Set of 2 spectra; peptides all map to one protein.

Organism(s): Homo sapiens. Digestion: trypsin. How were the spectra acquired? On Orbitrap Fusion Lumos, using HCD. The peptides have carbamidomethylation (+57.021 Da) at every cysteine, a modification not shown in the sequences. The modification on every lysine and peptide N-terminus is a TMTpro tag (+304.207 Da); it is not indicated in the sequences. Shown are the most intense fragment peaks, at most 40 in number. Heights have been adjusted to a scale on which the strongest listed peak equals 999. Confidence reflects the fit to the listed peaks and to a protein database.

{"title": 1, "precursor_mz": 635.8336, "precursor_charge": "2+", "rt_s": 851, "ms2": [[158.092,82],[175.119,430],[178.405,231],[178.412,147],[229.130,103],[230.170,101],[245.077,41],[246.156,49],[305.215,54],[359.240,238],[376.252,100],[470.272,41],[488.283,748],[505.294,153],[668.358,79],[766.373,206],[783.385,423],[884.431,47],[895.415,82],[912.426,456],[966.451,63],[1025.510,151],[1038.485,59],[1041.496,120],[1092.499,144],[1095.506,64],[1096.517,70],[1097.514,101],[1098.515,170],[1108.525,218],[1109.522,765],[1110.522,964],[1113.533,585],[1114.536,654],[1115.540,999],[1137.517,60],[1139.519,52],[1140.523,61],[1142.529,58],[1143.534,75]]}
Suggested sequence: AQ[Deamidated]YDELAR (confidence 0.99)
Explained peaks: y1-17 158.092, y1 175.119, y2-17 229.130, y2 246.156, tag ion 305.215, y3 359.240, b1 376.252, y4-18 470.272, y4 488.283, b2 505.294, b3 668.358, y6 766.373, b4 783.385, a5 884.431, y7 895.415, b5 912.426, b6 1025.510

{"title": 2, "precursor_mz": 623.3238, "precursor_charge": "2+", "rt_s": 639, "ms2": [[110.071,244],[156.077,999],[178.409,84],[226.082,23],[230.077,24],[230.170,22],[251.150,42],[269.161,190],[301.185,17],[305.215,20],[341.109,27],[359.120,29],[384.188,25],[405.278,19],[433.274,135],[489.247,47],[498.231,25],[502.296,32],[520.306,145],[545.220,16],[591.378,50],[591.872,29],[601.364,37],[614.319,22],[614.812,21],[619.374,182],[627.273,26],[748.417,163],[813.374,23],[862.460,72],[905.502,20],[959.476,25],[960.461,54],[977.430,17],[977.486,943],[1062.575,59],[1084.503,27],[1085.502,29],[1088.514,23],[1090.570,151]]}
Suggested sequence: QSVENDIH (confidence 0.99)
Explained peaks: imm. H 110.071, y1 156.077, ND internal 230.077, y2-18 251.150, y2 269.161, tag ion 305.215, END-18 internal 341.109, END internal 359.120, y3 384.188, a1 405.278, b1 433.274, y4 498.231, b2-18 502.296, b2 520.306, a3 591.378, b3-18 601.364, parent-18^2+ 614.319, parent-17^2+ 614.812, b3 619.374, y5 627.273, b4 748.417, y7 813.374, b5 862.460, b6-18 959.476, b6-17 960.461, b6 977.486, a7 1062.575, b7 1090.570

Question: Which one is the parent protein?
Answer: Keratin, type I cytoskeletal 18 (KRT18, P05783).

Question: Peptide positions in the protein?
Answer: QSVENDIH (176-183), AQYDELAR (254-261).

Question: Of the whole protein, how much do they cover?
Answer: Coverage: 16 of 430 residues, 4%.